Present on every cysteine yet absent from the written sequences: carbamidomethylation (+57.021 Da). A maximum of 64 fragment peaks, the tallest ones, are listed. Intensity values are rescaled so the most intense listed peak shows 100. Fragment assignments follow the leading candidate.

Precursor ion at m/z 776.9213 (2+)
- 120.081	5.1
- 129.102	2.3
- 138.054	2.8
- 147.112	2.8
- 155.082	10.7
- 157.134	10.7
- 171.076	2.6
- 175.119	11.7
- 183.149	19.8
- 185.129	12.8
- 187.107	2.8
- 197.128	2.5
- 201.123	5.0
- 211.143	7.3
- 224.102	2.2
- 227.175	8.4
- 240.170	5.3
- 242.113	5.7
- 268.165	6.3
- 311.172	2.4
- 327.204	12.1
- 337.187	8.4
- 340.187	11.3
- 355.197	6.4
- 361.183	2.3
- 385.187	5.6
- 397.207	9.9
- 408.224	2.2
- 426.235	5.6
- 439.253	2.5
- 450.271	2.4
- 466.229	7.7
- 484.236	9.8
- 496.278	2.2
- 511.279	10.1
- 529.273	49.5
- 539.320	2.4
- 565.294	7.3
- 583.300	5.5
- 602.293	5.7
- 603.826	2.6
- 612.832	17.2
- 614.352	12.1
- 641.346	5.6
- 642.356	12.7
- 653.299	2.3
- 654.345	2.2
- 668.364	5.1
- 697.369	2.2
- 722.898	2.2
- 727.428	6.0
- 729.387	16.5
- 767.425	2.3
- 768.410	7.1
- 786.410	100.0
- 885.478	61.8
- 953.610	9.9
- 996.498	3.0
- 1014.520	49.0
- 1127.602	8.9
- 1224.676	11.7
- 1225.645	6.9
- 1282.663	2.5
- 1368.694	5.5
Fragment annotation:
175.119,y1
361.183,y3
529.273,y5
642.356,y6
729.387,y7
786.410,y8
885.478,y9
1014.520,y10
1127.602,y11
612.832,y12++
641.346,y13++
185.129,b2
426.235,b5
539.320,b6
668.364,b7
767.425,b8
603.826,y12-H2O++
311.172,b4-H2O
408.224,b5-H2O
157.134,a2
768.410,precursor-NH3++
155.082,internal GP
183.149,internal PI-CO
201.123,internal SL
211.143,internal PI
224.102,internal SGP-H2O
242.113,internal SGP
268.165,internal GPI
340.187,internal PIE
355.197,internal SGPI
397.207,internal GPIE
439.253,internal PIEV
496.278,internal PIEVG
Best match: LASGPIEVGSLPAGER
Assignment confidence: very high, 99%
Runners-up: n/a
Calculated mass: 1551.8257 Da; Backbone bonds with an ion: 12 of 15; Source protein: Ubiquitin carboxyl-terminal hydrolase 19 (USP19, O94966); Protein's organism: Homo sapiens; Neutral mass: 1551.828 Da; Residues the ladder does not order: L1-A2, P12-A13, G14-E15

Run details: Species: Homo sapiens. Experimental condition: material: colorectal tissue, microdissected cells (FFPE); clinical group: normal mucosa. Fragmented by HCD.